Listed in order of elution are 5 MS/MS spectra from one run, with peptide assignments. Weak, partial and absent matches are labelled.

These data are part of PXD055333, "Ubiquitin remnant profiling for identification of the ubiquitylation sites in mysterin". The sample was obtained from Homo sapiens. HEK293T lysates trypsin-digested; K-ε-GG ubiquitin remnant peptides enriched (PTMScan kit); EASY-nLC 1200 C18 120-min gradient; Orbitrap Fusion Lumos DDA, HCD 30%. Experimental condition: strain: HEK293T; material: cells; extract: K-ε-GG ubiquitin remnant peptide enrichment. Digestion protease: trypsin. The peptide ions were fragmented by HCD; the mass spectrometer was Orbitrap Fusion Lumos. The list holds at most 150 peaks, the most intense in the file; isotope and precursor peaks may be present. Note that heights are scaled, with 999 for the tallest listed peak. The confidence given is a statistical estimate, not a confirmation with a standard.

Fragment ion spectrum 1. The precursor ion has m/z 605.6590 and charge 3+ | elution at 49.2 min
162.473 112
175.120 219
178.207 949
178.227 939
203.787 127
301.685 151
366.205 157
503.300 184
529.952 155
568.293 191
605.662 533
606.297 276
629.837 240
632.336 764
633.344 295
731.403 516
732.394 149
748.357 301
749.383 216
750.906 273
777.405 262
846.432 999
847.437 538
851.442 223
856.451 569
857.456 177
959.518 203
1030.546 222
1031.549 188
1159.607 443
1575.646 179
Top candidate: LSNK[+114.0429]VEAIDVEEAKR
Assignment confidence: confident, 99%
Annotation: y1 at 175.120; y6++ at 366.205; y4 at 503.300; parent+++ at 605.662; y11++ at 629.837; y5 at 632.336; y5 isotope at 633.344; y6 at 731.403; b13-NH3++ at 748.357; y12++ at 750.906; y7 at 846.432; y7 isotope at 847.437; y14++ at 851.442; b7 at 856.451; b7 isotope at 857.456; y8 at 959.518; y9 at 1030.546; y9 isotope at 1031.549; y10 at 1159.607

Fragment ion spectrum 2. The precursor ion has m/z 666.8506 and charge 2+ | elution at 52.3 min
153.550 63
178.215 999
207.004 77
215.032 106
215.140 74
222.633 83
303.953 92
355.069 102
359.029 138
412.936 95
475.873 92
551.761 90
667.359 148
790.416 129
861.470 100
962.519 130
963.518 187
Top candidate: ELQTAMEK[+114.0429]LR
Assignment confidence: fairly confident, 90%
Annotation: a2 at 215.140; y5 at 790.416; y6 at 861.470; y7 at 962.519

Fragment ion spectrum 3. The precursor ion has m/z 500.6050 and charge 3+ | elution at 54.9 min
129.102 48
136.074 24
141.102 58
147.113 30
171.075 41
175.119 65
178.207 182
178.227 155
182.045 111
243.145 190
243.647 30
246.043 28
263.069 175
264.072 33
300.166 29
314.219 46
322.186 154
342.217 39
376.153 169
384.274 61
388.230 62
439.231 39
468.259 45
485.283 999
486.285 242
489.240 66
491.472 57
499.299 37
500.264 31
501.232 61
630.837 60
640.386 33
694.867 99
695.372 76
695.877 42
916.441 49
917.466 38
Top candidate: DM[+15.9949]LLANK[+114.0429]VPAAAR
Assignment confidence: confident, 99%
Annotation: y1 at 175.119; y5++ at 243.145; y5++ isotope at 243.647; b2 at 263.069; b2 isotope at 264.072; y3-NH3 at 300.166; b3 at 376.153; y4 at 388.230; y5-NH3 at 468.259; y5 at 485.283; y5 isotope at 486.285; b4 at 489.240

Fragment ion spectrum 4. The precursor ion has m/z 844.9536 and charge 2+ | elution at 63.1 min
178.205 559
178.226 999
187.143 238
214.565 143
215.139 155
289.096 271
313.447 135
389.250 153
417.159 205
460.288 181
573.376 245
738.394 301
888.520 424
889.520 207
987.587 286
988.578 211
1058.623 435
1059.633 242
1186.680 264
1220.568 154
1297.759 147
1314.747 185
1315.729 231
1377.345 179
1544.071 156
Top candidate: EMK[+114.0429]QATDLKAAQLK
Assignment confidence: tentative, 60%
Also possible: another sequence or form [tentative, 40%]
Annotation: y9 at 987.587; y10 at 1058.623; y10 isotope at 1059.633; y11 at 1186.680

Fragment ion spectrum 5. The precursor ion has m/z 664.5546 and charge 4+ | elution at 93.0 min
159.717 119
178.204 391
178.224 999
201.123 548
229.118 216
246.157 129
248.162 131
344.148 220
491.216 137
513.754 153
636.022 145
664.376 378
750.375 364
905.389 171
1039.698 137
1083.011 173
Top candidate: DIDFLK[+114.0429]EEEHDC[+57.0215]FLEEIMTK
Assignment confidence: fairly confident, 90%
Annotation: a2 at 201.123; b2 at 229.118; y2 at 248.162; b3 at 344.148; b4 at 491.216; y6 at 750.375; y14++ at 905.389; y16++ at 1083.011